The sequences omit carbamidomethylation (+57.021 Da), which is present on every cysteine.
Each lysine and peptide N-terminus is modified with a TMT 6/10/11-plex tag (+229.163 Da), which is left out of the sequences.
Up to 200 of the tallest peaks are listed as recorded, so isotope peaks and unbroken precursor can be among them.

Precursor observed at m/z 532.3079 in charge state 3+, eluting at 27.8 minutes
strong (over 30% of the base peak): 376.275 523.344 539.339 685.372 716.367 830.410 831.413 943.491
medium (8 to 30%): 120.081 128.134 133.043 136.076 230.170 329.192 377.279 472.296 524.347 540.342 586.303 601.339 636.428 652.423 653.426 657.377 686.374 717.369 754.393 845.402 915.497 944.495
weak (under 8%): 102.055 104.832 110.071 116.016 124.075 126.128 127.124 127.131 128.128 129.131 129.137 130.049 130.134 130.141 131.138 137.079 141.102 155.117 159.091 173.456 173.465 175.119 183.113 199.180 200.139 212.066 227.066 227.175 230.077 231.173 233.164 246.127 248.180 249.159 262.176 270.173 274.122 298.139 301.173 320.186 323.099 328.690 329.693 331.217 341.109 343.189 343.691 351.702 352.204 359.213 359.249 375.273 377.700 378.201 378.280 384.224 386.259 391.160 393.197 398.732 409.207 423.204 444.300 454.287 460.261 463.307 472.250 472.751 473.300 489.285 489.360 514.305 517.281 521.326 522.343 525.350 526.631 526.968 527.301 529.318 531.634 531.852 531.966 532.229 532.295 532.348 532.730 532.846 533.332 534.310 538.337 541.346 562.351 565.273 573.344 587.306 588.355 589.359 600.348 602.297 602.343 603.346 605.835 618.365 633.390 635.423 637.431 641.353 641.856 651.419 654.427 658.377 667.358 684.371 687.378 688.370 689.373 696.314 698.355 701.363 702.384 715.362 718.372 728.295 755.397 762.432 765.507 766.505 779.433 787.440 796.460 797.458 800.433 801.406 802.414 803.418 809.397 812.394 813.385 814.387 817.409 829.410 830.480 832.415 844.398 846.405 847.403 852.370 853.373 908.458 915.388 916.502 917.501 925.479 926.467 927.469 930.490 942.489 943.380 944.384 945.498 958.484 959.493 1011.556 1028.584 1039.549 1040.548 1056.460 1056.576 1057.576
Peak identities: 376.275 y1 | 539.339 y2 | 270.173 y2++ | 652.423 y3 | 765.507 y4 | 359.213 b1 | 472.296 b2 | 601.339 b3 | 716.367 b4 | 830.410 b5 | 943.491 b6 | 1056.576 b7 | 359.249 y1-NH3 | 521.326 y2-H2O | 454.287 b2-H2O | 698.355 b4-H2O | 812.394 b5-H2O | 813.385 b5-NH3 | 925.479 b6-H2O | 926.467 b6-NH3 | 1039.549 b7-NH3 | 331.217 a1 | 444.300 a2 | 573.344 a3 | 688.370 a4 | 802.414 a5 | 915.497 a6 | 1028.584 a7 | 526.631 precursor-NH3+++ | 199.180 int. LL-CO | 227.175 int. LL | 230.077 int. DN | 102.055 immonium E | 136.076 immonium Y | 230.170 intact tag | 126.128 reporter | 127.124 reporter | 127.131 reporter | 128.128 reporter | 128.134 reporter | 129.131 reporter | 129.137 reporter | 130.134 reporter | 130.141 reporter | 131.138 reporter | 137.079 immonium Y isotope | 231.173 intact tag isotope | 377.279 y1 isotope | 378.280 y1 2nd isotope | 473.300 b2 isotope | 526.968 precursor-NH3+++ isotope | 527.301 precursor-NH3+++ 2nd isotope | 540.342 y2 isotope | 541.346 y2 2nd isotope | 602.343 b3 isotope | 603.346 b3 2nd isotope | 653.426 y3 isotope | 654.427 y3 2nd isotope | 689.373 a4 isotope | 717.369 b4 isotope | 718.372 b4 2nd isotope | 766.505 y4 isotope | 803.418 a5 isotope | 814.387 b5-NH3 isotope | 831.413 b5 isotope | 832.415 b5 2nd isotope | 916.502 a6 isotope | 917.501 a6 2nd isotope | 927.469 b6-NH3 isotope | 944.495 b6 isotope | 945.498 b6 2nd isotope | 1040.548 b7-NH3 isotope | 1057.576 b7 isotope
Shortlist:
1. ELEDNLLYK | 0.99
Monoisotopic mass: 1593.9020 Da
Precursor error: -0.1 ppm
Explained intensity: 57%
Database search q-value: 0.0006
Species: Homo sapiens
Neutral mass: 1593.902 Da
Residues the ladder does not order: none

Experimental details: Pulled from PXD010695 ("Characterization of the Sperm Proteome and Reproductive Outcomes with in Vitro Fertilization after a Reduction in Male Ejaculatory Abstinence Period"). Species: Homo sapiens. Sample conditions: material: sperm from semen; clinical group: normal. The proteins had been digested by trypsin. Fragmentation was carried out by HCD, with Orbitrap Fusion as the instrument.